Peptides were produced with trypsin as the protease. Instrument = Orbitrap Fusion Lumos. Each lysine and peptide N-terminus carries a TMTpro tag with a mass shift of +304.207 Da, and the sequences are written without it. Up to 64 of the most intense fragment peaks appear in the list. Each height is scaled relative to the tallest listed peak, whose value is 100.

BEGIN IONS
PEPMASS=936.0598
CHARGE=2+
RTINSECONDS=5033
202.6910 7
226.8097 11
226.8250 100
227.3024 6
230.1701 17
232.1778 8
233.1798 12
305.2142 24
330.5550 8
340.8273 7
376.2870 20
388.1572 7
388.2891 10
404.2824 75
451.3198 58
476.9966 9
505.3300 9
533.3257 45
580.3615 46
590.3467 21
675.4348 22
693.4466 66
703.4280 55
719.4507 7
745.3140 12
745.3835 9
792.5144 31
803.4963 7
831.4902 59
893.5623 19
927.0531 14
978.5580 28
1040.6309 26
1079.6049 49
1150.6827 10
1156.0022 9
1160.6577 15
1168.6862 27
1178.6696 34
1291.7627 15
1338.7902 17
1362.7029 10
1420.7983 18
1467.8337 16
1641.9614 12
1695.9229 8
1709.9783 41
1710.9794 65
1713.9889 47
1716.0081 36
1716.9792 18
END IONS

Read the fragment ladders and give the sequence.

The 2+ precursor ion, m/z 936.0598, has neutral mass 1870.105 Da.

y ladder (C-terminus first), start = water + proton (19.018):
y1 451.3198: +432.3020 = K(+304.21)
y2 580.3615: +129.0417 = E
y3 693.4466: +113.0851 = L/I
y4 792.5144: +99.0678 = V
y5 893.5623: +101.0479 = T
y6 1040.6309: +147.0686 = F
y7 1168.6862: +128.0553 = Q
y9 1338.7902: +170.1040 = a gap consistent with A + V, or G + L/I
y10 1467.8337: +129.0435 = E
What remains between the final y ion and the whole peptide (MH+)? 403.28 = V with the terminal +304.21

Beginning at a proton (1.007), read the b ions from the N-terminus:
b1 404.2824: +403.2751 = V with the terminal +304.21
b2 533.3257: +129.0433 = E
b3 590.3467: +57.0210 = G
b4 703.4280: +113.0813 = L/I
b5 831.4902: +128.0622 = Q
b6 978.5580: +147.0678 = F
b7 1079.6049: +101.0469 = T
b8 1178.6696: +99.0647 = V
b9 1291.7627: +113.0931 = L/I
b10 1420.7983: +129.0356 = E
The whole peptide (MH+ - H2O) lies 432.30 above the last b ion, matching K(+304.21)

VEGLQFTVLEK is the matched peptide, and its calculated mass is 1870.106 Da. Note that the steps do not separate L from I.

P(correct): 0.99
Matched peaks:
m/z 305.2142: cleaved tag
m/z 376.2870: a1
m/z 404.2824: b1
m/z 451.3198: y1
m/z 505.3300: a2
m/z 533.3257: b2
m/z 580.3615: y2
m/z 590.3467: b3
m/z 675.4348: y3-H2O
m/z 693.4466: y3
m/z 703.4280: b4
m/z 792.5144: y4
m/z 803.4963: a5
m/z 831.4902: b5
m/z 893.5623: y5
m/z 927.0531: parent-H2O++
m/z 978.5580: b6
m/z 1040.6309: y6
m/z 1079.6049: b7
m/z 1150.6827: y7-H2O
m/z 1160.6577: b8-H2O
m/z 1168.6862: y7
m/z 1178.6696: b8
m/z 1291.7627: b9
m/z 1338.7902: y9
m/z 1420.7983: b10
m/z 1467.8337: y10